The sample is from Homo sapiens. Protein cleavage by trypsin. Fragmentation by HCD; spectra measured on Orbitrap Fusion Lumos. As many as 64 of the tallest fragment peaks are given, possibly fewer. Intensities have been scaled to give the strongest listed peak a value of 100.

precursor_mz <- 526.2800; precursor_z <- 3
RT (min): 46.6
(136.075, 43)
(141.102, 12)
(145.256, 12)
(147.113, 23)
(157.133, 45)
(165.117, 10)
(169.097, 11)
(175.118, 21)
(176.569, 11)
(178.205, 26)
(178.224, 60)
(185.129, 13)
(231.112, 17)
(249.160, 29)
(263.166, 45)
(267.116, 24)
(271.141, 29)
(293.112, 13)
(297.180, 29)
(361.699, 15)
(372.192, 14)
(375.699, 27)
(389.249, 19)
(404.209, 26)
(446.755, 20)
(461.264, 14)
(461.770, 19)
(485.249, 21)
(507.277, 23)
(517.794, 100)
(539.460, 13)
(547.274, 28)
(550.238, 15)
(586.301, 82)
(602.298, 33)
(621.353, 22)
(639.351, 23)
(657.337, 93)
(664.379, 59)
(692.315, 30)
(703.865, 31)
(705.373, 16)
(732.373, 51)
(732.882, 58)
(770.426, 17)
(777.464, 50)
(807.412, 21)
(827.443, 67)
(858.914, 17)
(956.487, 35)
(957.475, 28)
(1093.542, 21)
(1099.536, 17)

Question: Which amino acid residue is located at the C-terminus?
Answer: That is arginine (R).

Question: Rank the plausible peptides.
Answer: IK[+114.0429]QHEGLATFYR 0.99

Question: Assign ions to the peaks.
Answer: 175.118 y1, 485.249 y3, 586.301 y4, 657.337 y5, 770.426 y6, 827.443 y7, 956.487 y8, 1093.542 y9, 547.274 y9(2+), 732.373 y11(2+), 621.353 b4, 375.699 b5(2+), 807.412 b6, 404.209 b6(2+), 602.298 y10-18(2+), 136.075 Imm-Y

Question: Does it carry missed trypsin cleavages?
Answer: Zero missed sites.

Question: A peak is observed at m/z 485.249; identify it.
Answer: m/z 485.249: y3, the last 3 residues (FYR), charge 1+.

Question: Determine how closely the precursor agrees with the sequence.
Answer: The theoretical value, m/z 526.2792, yields a relative error of +1.5 ppm.

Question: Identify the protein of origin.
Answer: 2',5'-phosphodiesterase 12 (PDE12, Q6L8Q7), residues 376 to 387.